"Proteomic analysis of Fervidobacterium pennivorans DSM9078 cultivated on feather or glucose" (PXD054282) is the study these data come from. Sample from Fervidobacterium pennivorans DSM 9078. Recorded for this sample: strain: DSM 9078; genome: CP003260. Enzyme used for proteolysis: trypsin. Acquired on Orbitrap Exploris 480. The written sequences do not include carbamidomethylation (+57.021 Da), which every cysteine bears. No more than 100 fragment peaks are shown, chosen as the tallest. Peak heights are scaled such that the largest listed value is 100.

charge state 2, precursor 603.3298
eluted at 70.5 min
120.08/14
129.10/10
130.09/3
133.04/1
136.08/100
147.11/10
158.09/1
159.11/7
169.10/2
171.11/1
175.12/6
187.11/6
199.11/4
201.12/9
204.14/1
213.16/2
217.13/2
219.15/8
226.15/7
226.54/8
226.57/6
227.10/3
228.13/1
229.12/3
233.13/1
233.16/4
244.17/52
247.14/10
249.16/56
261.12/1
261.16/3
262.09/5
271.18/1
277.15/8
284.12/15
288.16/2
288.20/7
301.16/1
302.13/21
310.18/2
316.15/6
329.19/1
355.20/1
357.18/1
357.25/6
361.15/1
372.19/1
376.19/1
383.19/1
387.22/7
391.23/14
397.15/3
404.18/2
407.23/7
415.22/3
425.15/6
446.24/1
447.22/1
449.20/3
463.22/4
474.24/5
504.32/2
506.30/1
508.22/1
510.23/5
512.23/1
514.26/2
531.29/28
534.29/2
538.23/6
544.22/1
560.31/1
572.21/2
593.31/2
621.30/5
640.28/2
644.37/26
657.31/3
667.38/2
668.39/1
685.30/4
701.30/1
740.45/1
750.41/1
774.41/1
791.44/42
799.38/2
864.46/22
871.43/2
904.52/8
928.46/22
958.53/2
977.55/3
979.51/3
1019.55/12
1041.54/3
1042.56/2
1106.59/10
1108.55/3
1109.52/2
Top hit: VSDIFIGGELR
Estimated probability: 99%
Modifications: none; Calculated mass: 1204.6452 Da; Intensity explained: 32%; Source protein: Domain HDIG-containing protein (Ferpe_1607, H9UDS3); Protein's organism: Fervidobacterium pennivorans; Neutral mass: 1204.645 Da
Annotation: 120.08 [immonium F]; 158.09 [y_1-NH3]; 159.11 [a_2]; 169.10 [b_2-H2O]; 175.12 [y_1]; 187.11 [b_2]; 228.13 [int IGG]; 271.18 [y_2-NH3]; 284.12 [b_3-H2O]; 288.20 [y_2]; 302.13 [b_3]; 316.15 [int SDI]; 357.18 [int IGGE]; 376.19 [int DIF]; 387.22 [a_4]; 415.22 [b_4]; 463.22 [int SDIF]; 514.26 [y_5-NH3]; 531.29 [y_5]; 644.37 [y_6]; 774.41 [y_7-NH3]; 791.44 [y_7]; 904.52 [y_8]; 1019.55 [y_9]; 1106.59 [y_10]